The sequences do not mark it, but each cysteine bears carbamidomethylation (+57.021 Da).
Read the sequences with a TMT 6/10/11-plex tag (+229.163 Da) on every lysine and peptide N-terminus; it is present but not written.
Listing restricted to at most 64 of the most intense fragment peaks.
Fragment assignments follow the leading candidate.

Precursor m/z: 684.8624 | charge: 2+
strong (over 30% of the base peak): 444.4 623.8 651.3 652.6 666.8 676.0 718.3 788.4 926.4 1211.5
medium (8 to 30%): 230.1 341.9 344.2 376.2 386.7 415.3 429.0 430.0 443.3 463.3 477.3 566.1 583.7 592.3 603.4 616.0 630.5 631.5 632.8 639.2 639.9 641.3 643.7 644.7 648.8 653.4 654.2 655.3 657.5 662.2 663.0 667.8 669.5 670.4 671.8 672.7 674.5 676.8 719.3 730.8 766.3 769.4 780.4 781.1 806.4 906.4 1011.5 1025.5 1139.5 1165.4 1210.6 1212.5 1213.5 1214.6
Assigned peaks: 376.2 y1 | 463.3 y2 | 651.3 y4 | 766.3 y5 | 926.4 y6 | 1025.5 y7 | 344.2 b1 | 443.3 b2 | 603.4 b3 | 718.3 b4 | 906.4 b6 | 415.3 a2 | 676.0 p-H2O++ | 719.3 b4 iso1
Sequence: NVCDSTSK (99%)
Molecular formula: C50[13C]8H99N13[15N]2O20S | Theoretical neutral mass: 1367.7121 Da | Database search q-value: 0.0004 | Species: Mus musculus | Order taken from the database: S5-T6

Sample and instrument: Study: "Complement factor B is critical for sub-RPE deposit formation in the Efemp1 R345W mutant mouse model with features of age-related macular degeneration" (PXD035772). Derived from Mus musculus. Protease: trypsin. Data were collected with CID fragmentation on Orbitrap Fusion Lumos. The fragment scans are low resolution (about ±0.5 m/z).